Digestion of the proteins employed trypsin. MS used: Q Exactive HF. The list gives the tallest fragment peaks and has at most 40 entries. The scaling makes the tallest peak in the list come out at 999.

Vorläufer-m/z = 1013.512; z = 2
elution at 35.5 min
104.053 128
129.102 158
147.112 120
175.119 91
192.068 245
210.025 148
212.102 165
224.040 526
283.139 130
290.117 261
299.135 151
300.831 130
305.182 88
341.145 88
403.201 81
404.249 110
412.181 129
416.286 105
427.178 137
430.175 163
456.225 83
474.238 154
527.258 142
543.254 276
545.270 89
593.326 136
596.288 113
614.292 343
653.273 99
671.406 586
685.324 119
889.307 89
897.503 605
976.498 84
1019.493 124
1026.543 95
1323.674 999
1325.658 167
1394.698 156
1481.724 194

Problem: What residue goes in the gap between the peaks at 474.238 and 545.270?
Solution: The gap comes to 71.032. The residue that fits is alanine (A), residue mass 71.037.

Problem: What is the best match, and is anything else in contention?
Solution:
  TGMLAASAPEAEPEPAVVSAK | 99%

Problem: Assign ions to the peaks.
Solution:
147.11 y1
305.18 y3
404.25 y4
671.41 y7
897.50 y9
1026.54 y10
1323.67 y13
1394.70 y14
1481.72 y15
290.12 b3
403.20 b4
474.24 b5
545.27 b6
129.10 y1-H2O
456.23 b5-H2O
527.26 b6-H2O
614.29 b7-H2O
685.32 b8-H2O
427.18 int(PEAE)
593.33 int(PEPAVV)
653.27 int(PEAEPE)
104.05 imm(M)

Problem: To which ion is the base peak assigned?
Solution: The ion y13 gives the peak at m/z 1323.674; it corresponds to the last 13 residues (PEAEPEPAVVSAK), charge 1+.

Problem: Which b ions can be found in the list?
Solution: b3, b4, b5 and b6.

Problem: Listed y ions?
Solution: y1, y3, y4, y7, y9, y10, y13, y14 and y15.